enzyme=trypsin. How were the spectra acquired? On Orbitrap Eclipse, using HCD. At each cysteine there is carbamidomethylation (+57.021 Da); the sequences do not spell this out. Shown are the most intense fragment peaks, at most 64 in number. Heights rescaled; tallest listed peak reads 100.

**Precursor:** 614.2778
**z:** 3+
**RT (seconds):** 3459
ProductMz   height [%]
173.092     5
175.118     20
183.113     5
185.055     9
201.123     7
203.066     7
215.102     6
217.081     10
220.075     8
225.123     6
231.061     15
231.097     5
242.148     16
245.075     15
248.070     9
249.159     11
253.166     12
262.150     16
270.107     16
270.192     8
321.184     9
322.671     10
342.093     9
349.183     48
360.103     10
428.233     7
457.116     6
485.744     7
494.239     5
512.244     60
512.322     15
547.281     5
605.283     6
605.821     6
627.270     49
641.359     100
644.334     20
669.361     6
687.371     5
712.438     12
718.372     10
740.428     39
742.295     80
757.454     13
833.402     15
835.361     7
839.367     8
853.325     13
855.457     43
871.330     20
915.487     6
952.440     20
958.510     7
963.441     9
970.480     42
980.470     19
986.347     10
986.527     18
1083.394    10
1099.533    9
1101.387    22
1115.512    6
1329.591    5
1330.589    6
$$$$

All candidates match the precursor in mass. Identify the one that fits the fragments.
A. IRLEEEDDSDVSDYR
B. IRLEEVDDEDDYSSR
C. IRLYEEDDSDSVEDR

The answer is B. Compare the matched b and y ions: 5 for A, 19 for B and 3 for C.

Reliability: confident, 99%
Ions assigned:
* 175.118 = y1
* 203.066 = int. DD-28
* 215.102 = int. VD
* 217.081 = int. DE-28
* 231.061 = int. DD
* 245.075 = int. DE
* 253.166 = b2-17
* 262.150 = y2
* 270.192 = b2
* 321.184 = b5(2+)
* 342.093 = int. DDE-18
* 349.183 = y3
* 360.103 = int. DDE
* 428.233 = b7(2+)
* 485.744 = b8(2+)
* 494.239 = y4-18
* 512.244 = y4
* 512.322 = b4
* 627.270 = y5
* 641.359 = b5
* 712.438 = a6
* 740.428 = b6
* 742.295 = y6
* 853.325 = y7-18
* 855.457 = b7
* 871.330 = y7
* 970.480 = b8
* 1083.394 = y9-18
* 1099.533 = b9
* 1101.387 = y9
* 1329.591 = b11
* 1330.589 = b11 isotope